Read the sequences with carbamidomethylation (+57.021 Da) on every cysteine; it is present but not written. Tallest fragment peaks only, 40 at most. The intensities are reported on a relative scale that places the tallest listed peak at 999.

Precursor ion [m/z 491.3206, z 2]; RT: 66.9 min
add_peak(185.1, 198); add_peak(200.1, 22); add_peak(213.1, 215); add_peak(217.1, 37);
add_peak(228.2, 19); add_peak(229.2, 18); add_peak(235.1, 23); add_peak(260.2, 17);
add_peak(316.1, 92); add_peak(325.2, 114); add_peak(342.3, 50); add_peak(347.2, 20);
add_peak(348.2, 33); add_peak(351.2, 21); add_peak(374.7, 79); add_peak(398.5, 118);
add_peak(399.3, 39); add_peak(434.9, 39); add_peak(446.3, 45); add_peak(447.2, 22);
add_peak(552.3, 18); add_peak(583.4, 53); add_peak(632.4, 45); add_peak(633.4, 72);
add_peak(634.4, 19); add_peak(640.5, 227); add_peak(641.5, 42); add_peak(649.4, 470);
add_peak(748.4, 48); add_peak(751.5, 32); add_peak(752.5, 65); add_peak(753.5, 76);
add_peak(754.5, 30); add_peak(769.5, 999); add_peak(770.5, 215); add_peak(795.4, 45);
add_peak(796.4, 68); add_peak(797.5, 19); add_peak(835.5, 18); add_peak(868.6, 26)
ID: LVEGPIILK
Reliability: confident
Runners-up: n/a
Theoretical neutral mass: 980.6270 Da; Cleavages seen: 6 of 8; From protein: DNA-directed RNA polymerase subunit beta' (rpoC, Q5ZZS2); Location: 1237-1245; Species: Mesomycoplasma hyopneumoniae; Measured neutral mass: 980.627 Da
Fragment ions: a2 at 185.1 | b2 at 213.1 | y2 at 260.2 | b3-NH3 at 325.2 | b3 at 342.3 | y8++ at 434.9 | y5 at 583.4 | y6 at 640.5 | y6 iso1 at 641.5 | y7-H2O at 751.5 | y7-NH3 at 752.5 | y7 at 769.5 | y7 iso1 at 770.5 | b8 at 835.5 | y8 at 868.6

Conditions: The study covers Mesomycoplasma hyopneumoniae 232 and Mycoplasma feriruminatoris. Sample conditions: strain: 232; material: cells; medium: Hayflick medium without glucose with 0.5% sodium pyruvate; time: 48 h growth. The digesting enzyme was trypsin. These are CID spectra acquired on LTQ Orbitrap Velos. Fragment tolerance: 0.5 m/z.